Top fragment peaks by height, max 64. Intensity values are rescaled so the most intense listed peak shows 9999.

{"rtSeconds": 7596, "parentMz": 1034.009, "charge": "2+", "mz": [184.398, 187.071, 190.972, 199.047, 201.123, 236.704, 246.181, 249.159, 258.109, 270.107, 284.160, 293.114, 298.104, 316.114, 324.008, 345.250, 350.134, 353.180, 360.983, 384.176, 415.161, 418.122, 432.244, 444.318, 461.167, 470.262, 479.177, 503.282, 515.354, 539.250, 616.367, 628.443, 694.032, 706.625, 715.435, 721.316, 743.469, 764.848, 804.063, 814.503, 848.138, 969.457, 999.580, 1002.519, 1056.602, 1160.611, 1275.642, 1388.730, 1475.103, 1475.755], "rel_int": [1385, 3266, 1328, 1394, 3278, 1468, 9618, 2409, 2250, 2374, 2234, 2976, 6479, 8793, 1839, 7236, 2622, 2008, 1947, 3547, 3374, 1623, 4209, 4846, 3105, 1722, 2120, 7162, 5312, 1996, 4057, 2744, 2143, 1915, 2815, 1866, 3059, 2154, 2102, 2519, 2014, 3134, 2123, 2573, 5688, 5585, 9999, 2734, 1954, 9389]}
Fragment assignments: 246.181 (y2 +VK), 432.244 (y4 +GE), 503.282 (y5 +A), 616.367 (y6 +I), 715.435 (y7 +V), 1160.611 (y12), 1275.642 (y13 +D), 1388.730 (y14 +I), 1475.755 (y15 +S), 187.071 (b2 +EG), 316.114 (b3 +E), 479.177 (b4 +Y), 298.104 (b3-H2O), 461.167 (b4-H2O), 201.123 (internal IS), 258.109 (internal AGE), 293.114 (internal EY), 350.134 (internal GEY)
First choice: EGEYISIDGTTGEVIAGEVK
Chance of being right: 0.99
Theoretical neutral mass: 2066.0055 Da; Bond coverage: 12 of 19; Species: Chlorobaculum tepidum; Observed mass: 2066.003 Da; Order taken from the database: E1-G2, G9-E13, G17-E18, V19-K20

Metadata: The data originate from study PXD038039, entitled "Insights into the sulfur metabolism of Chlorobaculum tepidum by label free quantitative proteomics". The sample under study is from Chlorobaculum tepidum TLS. Experimental condition: material: whole cell lysate; time: 20 hours post incubation. The peptides come from proteins digested with trypsin. The experiment used HCD for fragmentation.